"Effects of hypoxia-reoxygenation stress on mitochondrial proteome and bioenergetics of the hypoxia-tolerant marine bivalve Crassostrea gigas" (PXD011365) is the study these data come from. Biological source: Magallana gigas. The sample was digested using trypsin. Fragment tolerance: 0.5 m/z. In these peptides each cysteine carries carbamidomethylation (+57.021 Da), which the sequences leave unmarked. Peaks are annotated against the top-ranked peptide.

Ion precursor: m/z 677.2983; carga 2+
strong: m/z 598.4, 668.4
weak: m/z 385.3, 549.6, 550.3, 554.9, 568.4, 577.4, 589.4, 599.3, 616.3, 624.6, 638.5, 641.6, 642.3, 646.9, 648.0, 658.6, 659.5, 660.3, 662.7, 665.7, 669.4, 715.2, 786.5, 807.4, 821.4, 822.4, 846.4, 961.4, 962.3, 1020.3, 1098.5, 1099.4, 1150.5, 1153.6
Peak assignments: y5 at 568.4; y6 +F at 715.2; y7 +M at 846.4; y8 +D at 961.4; y9 +H at 1098.5; y10++ +P at 598.4; b10 at 1150.5; y10-H2O++ at 589.4; prec-H2O++ at 668.4; y8 iso1 at 962.3; y9 iso1 at 1099.4
Sequences that fit:
1) ASPHDMFSNYGK	0.99
Formula: C59H84N16O19S | Theoretical neutral mass: 1352.5819 Da | Mass error: +0.1 ppm | Share of listed intensity explained: 74% | Bond coverage: 7 of 11 | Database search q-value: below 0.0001 | Neutral mass: 1352.582 Da